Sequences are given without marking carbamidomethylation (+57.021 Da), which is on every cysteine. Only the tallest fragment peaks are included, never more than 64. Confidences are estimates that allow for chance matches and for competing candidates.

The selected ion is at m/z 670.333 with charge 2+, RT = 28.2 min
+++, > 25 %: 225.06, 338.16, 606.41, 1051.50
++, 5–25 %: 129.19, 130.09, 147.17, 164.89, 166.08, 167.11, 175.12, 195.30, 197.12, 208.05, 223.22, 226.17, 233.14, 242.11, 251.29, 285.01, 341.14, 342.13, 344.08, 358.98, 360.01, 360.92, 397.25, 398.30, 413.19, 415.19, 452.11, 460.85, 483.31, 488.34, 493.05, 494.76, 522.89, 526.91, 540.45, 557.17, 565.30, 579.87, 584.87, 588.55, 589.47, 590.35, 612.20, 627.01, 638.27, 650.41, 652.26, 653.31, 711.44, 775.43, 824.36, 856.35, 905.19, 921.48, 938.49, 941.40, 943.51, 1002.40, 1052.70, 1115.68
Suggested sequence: SHLNLAM(ox)CHLK
Confidence: 99%
Elemental formula: C56H94N18O16S2; Share of listed intensity explained: 33%; Backbone bonds with an ion: 8 of 10; Source protein: Peptidyl-prolyl cis-trans isomerase FKBP4 (FKBP4, Q02790); Organism: Homo sapiens; Observed mass: 1338.651 Da; Order taken from the database: A6-M7, H9-L10
Peak identities: 225.06 is b2; 338.16 is b3; 557.17 is y4; 452.11 is b4; 397.25 is y3; 775.43 is y6; 1115.68 is y9; 1002.40 is y8; 197.12 is a2; 242.11 is y2-H2O; 565.30 is b5; 627.01 is y10^2+; 129.19 is y1-H2O; 147.17 is y1; 943.51 is b8

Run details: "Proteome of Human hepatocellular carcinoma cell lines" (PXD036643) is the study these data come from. The sample was prepared from Homo sapiens. Conditions of this sample: run type: fraction series; strain: HCCLM3; material: cultured cells; health: hepatocellular carcinoma; medium: DMEM with 10% fetal bovine serum; extract: whole-cell lysate tryptic peptides, high-pH reversed-phase fractionated; fraction: 6. The digest was prepared with trypsin. Note that the data were acquired on Q Exactive HF with HCD fragmentation. Fragment tolerance: 0.5 m/z.